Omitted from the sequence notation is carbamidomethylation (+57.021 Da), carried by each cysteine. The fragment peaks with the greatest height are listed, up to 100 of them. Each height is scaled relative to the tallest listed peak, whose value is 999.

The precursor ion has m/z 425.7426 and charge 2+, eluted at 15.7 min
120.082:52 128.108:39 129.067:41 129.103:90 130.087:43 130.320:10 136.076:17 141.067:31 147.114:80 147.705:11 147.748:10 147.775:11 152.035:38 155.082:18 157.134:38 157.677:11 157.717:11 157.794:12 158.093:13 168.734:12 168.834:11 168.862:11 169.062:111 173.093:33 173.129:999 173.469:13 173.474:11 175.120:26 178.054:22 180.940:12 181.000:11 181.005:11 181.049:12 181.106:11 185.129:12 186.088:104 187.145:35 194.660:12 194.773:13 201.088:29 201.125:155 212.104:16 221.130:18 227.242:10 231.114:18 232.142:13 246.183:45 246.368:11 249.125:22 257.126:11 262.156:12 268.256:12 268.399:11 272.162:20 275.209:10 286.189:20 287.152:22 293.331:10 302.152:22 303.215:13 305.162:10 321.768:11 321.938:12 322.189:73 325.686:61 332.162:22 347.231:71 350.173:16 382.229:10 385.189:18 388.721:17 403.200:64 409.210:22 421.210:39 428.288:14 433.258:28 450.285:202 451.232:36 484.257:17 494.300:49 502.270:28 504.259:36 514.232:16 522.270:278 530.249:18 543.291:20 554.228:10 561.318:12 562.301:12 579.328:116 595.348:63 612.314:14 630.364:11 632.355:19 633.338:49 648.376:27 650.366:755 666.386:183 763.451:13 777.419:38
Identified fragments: 147.114 -> y1+ +K, 303.215 -> y2+ +R, 450.285 -> y3+ +F, 579.328 -> y4+ +E, 650.366 -> y5+ +A, 325.686 -> y5++, 763.451 -> y6+ +I, 382.229 -> y6++, 201.125 -> b2+ +SI, 272.162 -> b3+ +A, 129.103 -> y1-H2O+, 130.087 -> y1-NH3+, 286.189 -> y2-NH3+, 433.258 -> y3-NH3+, 561.318 -> y4-H2O+, 562.301 -> y4-NH3+, 632.355 -> y5-H2O+, 633.338 -> y5-NH3+, 173.129 -> a2+, 157.134 -> int(IA-CO), 173.093 -> int(AE-CO), 185.129 -> int(IA), 201.088 -> int(AE), 504.259 -> int(AEFR), 120.082 -> immonium F
Putative peptide: SIAEFRK
P(correct): 99%
Mods: none
Chemical formula: C38H63N11O11
Intensity explained: 57%
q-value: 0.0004
Neutral mass: 849.471 Da

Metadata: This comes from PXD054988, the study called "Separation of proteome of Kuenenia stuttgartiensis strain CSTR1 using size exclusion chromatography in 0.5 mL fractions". The material is from Candidatus Kuenenia stuttgartensis. Experimental condition: run type: fraction series; strain: CSTR1; material: cell extract; extract: size exclusion fraction F4 (0.5 mL); fraction: F4. The peptides result from digestion with trypsin. Instrument: Orbitrap Fusion (fragmentation by HCD).